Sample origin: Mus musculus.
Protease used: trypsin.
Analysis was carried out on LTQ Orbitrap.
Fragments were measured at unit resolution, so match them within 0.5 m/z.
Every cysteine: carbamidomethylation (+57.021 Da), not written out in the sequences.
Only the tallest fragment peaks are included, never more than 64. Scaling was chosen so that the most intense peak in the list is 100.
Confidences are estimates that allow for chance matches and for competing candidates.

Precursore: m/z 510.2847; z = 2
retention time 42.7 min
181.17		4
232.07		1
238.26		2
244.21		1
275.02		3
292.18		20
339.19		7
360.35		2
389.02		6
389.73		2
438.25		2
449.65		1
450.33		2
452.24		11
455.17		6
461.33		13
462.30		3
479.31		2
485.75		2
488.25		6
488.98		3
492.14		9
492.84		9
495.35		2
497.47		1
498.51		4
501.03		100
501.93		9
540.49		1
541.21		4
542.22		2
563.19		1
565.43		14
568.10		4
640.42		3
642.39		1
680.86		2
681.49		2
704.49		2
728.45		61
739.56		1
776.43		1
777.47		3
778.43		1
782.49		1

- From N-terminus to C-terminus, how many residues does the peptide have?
  8 residues long.

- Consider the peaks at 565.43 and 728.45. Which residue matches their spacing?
  The spacing of 163.02 matches tyrosine (Y), whose residue mass is 163.06.

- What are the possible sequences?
  YQYLLTGR(+6.02) 0.99

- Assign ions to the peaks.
  181.17 y(1); 275.02 b(2)-NH3; 292.18 b(2); 339.19 y(3); 438.25 b(3)-NH3; 452.24 y(4); 455.17 b(3); 501.03 parent-H2O^2; 565.43 y(5); 681.49 b(5); 728.45 y(6)

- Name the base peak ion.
  It is parent-H2O^2 at m/z 501.03: the whole peptide after loss of water.

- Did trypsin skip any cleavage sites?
  There are none.

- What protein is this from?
  Metalloproteinase inhibitor 3 (Timp3, P39876), residues 100 to 107.